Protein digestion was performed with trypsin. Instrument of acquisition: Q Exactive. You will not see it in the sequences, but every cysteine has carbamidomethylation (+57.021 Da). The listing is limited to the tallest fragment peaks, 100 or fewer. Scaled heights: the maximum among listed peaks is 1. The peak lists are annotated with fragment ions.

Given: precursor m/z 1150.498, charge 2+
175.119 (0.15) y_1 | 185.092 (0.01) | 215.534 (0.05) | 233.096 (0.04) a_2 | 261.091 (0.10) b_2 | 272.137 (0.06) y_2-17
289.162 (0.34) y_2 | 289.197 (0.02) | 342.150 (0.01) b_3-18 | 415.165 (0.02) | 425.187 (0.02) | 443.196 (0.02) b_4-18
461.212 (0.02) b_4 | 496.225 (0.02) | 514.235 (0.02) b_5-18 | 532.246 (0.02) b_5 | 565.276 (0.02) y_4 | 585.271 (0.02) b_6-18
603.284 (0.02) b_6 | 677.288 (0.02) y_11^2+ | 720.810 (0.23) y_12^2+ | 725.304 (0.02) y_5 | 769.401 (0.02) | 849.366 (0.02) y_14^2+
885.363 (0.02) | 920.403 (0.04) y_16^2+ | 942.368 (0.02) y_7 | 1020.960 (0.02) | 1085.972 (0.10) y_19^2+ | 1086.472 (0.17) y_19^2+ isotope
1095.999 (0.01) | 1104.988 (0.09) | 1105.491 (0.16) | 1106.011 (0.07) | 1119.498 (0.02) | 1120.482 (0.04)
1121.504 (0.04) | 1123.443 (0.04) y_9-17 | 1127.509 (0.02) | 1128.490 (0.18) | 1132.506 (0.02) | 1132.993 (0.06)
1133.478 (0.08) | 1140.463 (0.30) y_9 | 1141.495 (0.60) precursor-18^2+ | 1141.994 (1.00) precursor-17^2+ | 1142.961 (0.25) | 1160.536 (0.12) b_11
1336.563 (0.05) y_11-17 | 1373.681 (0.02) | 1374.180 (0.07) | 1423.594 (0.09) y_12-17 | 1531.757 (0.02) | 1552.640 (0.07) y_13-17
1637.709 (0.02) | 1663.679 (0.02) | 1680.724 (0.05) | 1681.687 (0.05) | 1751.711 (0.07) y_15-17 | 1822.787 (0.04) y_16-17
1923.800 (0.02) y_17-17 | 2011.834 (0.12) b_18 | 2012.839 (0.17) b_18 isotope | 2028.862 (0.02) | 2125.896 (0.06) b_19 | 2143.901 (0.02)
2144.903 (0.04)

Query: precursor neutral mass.
Take the m/z, subtract 1.00728, multiply what remains by 2, and you get 2298.981 Da.

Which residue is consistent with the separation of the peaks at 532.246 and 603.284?
Observed 71.038, residue mass 71.037, matched to alanine (A).

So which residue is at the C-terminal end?
Arginine (R).

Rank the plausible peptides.
EMVTAAQESGRPTGCCFENR
ID confidence: 0.99
Other possibilities: none

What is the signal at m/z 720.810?
Peak m/z 720.810 -> y_12^2+: the last 12 residues (SGRPTGCCFENR), charge 2+.

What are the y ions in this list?
y1, y2, y4, y5, y7, y9, y11, y12, y14, y16 and y19.